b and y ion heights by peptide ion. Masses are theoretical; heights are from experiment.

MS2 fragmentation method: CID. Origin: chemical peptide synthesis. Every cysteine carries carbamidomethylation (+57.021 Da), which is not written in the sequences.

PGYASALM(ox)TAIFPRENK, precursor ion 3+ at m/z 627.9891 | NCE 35
261.156;11 "y2",
318.145;19 "b3",
322.180;4 "y5++",
389.182;17 "b4",
390.198;5 "y3",
395.714;13 "y6++",
452.256;8 "y7++",
476.214;7 "b5",
487.775;7 "y8++",
538.298;9 "y9++",
546.299;5 "y4",
547.251;11 "b6",
611.816;13 "y10++",
643.352;35 "y5",
660.335;14 "b7",
668.358;25 "y11++",
703.877;25 "y12++",
746.884;4 "b14++",
747.393;88 "y13++",
782.911;80 "y14++",
790.421;40 "y6",
807.371;6 "b8",
811.406;34 "b15++",
864.443;78 "y15++",
868.427;9 "b16++",
892.954;100 "y16++",
903.505;29 "y7",
908.418;5 "b9",
974.542;8 "y8",
979.455;13 "b10",
1075.589;8 "y9",
1092.539;9 "b11",
1222.625;1 "y10",
1239.608;2 "b12",
1335.709;1 "y11",
1336.661;1 "b13",
1406.746;1 "y12"

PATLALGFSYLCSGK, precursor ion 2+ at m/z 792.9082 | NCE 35
270.145;4 "b3",
291.166;3 "y3",
383.229;6 "b4",
451.197;14 "y4",
454.266;20 "b5",
564.281;8 "y5",
566.279;1 "y10++",
567.350;23 "b6",
624.372;4 "b7",
658.339;2 "y12++",
708.863;3 "y13++",
727.344;17 "y6",
744.382;1 "y14++",
771.440;12 "b8",
814.376;30 "y7",
858.472;5 "b9",
961.445;30 "y8",
1018.466;100 "y9",
1021.535;3 "b10",
1131.550;47 "y10",
1134.619;7 "b11",
1202.587;23 "y11",
1294.650;6 "b12",
1315.672;6 "y12",
1381.682;2 "b13",
1416.719;6 "y13",
1438.703;3 "b14",
1487.756;1 "y14"

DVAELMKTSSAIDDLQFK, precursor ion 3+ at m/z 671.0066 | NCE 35
215.103;3 "b2",
268.166;7 "y4++",
286.140;4 "b3",
294.181;8 "y2",
383.193;21 "y6++",
394.205;4 "b7++",
415.182;6 "b4",
422.240;64 "y3",
444.728;4 "b8++",
475.253;7 "y8++",
488.244;13 "b9++",
528.266;13 "b5",
531.760;6 "b10++",
535.324;38 "y4",
562.285;9 "y10++",
567.279;27 "b11++",
623.821;35 "b12++",
650.351;57 "y5",
659.307;100 "b6",
681.334;1 "b13++",
738.848;10 "b14++",
742.377;27 "y13++",
765.378;56 "y6",
787.402;49 "b7",
795.390;19 "b15++",
798.919;20 "y14++",
859.419;29 "b16++",
863.440;17 "y15++",
878.462;30 "y7",
888.450;5 "b8",
898.959;71 "y16++",
932.953;31 "b17++",
948.493;11 "y17++",
949.499;14 "y8",
975.482;6 "b9",
1036.531;5 "y9",
1062.514;9 "b10",
1123.563;3 "y10",
1133.551;15 "b11",
1246.635;2 "b12"

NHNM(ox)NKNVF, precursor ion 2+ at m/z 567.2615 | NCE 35
166.086;1 "y1",
252.109;13 "b2",
265.155;1 "y2",
366.152;2 "b3",
378.166;4 "b6++",
379.198;1 "y3",
435.188;12 "b7++",
484.722;100 "b8++",
507.293;3 "y4",
510.240;8 "y8++",
513.187;6 "b4",
621.336;3 "y5",
627.230;4 "b5",
755.325;11 "b6",
768.371;2 "y6",
869.368;2 "b7",
882.414;9 "y7"